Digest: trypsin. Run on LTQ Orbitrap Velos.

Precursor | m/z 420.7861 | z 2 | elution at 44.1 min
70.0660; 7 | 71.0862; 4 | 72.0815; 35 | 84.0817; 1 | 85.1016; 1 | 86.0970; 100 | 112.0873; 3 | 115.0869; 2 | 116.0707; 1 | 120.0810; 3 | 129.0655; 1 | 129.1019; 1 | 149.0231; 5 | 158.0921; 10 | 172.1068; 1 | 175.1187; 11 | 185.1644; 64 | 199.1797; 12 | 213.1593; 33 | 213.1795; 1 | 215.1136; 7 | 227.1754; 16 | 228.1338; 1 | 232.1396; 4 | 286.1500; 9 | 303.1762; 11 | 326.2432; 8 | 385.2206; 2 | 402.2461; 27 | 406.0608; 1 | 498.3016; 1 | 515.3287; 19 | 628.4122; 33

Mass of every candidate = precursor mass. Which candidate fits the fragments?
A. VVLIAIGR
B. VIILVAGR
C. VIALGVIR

Pick B, VIILVAGR.

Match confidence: 0.99
Annotated peaks:
86.0970	imm. L/I
185.1644	a2
72.0815	imm. V
628.4122	y6
213.1593	b2
402.2461	y4
515.3287	y5
227.1754	internal-II
199.1797	internal-II-CO
175.1187	y1
303.1762	y3
158.0921	y1-NH3
286.1500	y3-NH3
326.2432	b3
215.1136	y2-NH3
232.1396	y2
112.0873	imm. R-NH3
385.2206	y4-NH3
498.3016	y5-NH3
228.1338	internal-VAG
129.0655	internal-AG